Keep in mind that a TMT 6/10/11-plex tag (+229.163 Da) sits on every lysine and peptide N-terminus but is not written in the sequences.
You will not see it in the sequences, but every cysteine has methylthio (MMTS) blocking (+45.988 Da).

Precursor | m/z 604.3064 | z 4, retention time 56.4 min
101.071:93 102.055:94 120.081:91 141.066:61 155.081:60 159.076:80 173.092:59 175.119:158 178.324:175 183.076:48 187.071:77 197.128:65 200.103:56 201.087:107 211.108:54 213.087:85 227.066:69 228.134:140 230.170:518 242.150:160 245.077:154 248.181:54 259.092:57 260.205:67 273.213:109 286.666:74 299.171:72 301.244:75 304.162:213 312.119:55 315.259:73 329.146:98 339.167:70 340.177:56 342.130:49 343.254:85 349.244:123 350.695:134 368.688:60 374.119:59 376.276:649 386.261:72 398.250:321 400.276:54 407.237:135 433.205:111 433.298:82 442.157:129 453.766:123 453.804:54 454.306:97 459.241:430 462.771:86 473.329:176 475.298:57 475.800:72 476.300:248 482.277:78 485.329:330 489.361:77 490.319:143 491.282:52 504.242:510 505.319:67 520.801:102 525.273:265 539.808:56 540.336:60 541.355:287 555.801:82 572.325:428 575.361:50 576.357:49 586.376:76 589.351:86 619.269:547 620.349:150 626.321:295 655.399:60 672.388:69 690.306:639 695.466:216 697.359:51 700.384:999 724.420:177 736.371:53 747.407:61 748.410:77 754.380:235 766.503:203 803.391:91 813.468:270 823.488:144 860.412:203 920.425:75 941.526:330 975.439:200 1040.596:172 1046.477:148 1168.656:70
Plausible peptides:
#1 NDLQLQVQAEADGLADAEER, probability 0.99
Theoretical neutral mass: 2413.1924 Da
Precursor mass error: +1.7 ppm
Bonds covered: 17 of 19
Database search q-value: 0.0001
Species: Mus musculus
Order taken from the database: N1-D2, A9-E10
Peak annotations: y1 = 175.119, y2 = 304.162, y3 = 433.205, y4 = 504.242, y5 = 619.269, y6 = 690.306, y7 = 803.391, y8 = 860.412, y9 = 975.439, y10 = 1046.477, b2 = 459.241, b3 = 572.325, b4 = 700.384, b5 = 813.468, b6 = 941.526, b7 = 1040.596, b8 = 1168.656, a4 = 672.388, internal GLA = 242.150, internal VQA = 299.171, internal QAE = 329.146, Q immonium = 101.071, E immonium = 102.055, cleaved tag = 230.170

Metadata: The biological material was derived from Mus musculus. The sample: strain: C57BL/6J; material: quadriceps muscle; extract: TiO2 phosphopeptide enrichment (acetyl-lysine flow-through); sex: male; mixed groups: young, aged, aged + Corylin, pooled reference. Proteins were digested with trypsin. The instrument was Orbitrap Fusion Lumos.